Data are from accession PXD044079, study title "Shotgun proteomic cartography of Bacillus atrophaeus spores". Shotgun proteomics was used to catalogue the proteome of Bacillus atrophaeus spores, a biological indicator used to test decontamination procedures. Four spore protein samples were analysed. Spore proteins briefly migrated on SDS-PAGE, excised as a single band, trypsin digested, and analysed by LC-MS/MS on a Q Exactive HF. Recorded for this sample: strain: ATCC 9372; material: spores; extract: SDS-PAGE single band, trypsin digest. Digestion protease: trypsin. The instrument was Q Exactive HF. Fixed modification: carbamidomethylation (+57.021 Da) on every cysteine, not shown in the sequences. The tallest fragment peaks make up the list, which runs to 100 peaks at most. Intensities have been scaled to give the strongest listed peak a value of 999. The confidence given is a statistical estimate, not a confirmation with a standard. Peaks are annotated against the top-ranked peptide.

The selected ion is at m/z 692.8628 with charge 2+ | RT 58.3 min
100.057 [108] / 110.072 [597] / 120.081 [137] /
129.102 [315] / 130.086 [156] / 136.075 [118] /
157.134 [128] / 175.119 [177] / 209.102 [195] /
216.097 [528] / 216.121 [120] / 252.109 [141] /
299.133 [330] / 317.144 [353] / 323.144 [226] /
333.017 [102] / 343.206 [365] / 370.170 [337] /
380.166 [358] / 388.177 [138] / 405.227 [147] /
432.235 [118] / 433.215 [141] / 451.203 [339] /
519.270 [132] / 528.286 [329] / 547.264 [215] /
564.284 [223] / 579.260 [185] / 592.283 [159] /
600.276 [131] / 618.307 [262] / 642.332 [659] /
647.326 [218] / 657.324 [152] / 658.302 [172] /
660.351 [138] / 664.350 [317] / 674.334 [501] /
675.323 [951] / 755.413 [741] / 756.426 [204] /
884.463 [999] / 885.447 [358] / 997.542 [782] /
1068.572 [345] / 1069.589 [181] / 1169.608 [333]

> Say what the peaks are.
{"y_1 +R": 175.119, "y_3 +PA": 343.206, "y_5 +AN": 528.286, "y_6 +N": 642.332, "y_7 +L": 755.413, "y_8 +E": 884.463, "y_9 +L": 997.542, "y_10 +A": 1068.572, "y_11 +T": 1169.608, "b_2 +TN": 216.097, "b_3 +T": 317.144, "b_4 +A": 388.177, "b_3-H2O": 299.133, "b_4-H2O": 370.170}

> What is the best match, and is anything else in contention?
{"TNTALELNANPAR": "99%"}

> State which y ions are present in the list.
y1, y3, y5, y6, y7, y8, y9, y10 and y11.

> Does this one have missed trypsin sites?
No.

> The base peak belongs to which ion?
At m/z 884.463 the ion is y_8, which denotes the last 8 residues (ELNANPAR), charge 1+.

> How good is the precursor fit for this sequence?
theoretical_mz=692.8626; error=+0.3 ppm.